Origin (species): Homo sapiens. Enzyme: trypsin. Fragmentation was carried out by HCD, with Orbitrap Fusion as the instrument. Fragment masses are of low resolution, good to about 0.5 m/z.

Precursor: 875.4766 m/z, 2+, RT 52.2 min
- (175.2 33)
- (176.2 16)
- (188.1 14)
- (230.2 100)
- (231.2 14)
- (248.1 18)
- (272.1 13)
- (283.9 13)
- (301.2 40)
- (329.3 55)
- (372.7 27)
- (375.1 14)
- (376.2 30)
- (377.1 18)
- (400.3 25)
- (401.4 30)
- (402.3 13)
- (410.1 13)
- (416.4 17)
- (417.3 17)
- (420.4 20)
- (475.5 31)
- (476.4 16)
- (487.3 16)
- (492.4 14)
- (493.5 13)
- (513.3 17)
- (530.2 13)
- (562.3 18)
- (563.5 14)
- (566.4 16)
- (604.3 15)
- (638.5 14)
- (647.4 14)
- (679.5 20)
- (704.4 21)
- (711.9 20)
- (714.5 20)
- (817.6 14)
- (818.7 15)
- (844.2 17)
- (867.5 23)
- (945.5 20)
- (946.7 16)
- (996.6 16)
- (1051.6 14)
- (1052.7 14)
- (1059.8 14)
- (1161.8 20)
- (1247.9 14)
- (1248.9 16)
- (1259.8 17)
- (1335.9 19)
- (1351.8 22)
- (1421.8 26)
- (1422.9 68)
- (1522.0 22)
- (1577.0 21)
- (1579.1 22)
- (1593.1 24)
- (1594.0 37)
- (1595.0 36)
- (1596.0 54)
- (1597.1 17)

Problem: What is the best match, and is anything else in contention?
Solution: [TMT6plex]-VSSSGGLQNAQFGIR - confident, 99%

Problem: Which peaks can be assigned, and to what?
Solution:
  175.2 y1
  492.4 y4
  1421.8 y14
  711.9 y14++
  329.3 b1
  416.4 b2
  647.4 b5
  704.4 b6
  817.6 b7
  945.5 b8
  301.2 a1
  475.5 a3
  562.3 a4

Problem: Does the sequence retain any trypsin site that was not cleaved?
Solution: The peptide contains none.

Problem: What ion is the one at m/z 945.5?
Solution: m/z 945.5 is labelled b8, which refers to the first 8 residues (VSSSGGLQ), charge 1+.

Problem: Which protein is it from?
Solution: N-acetylglucosamine-1-phosphodiester alpha-N-acetylglucosaminidase (NAGPA, Q9UK23), residues 159 to 173.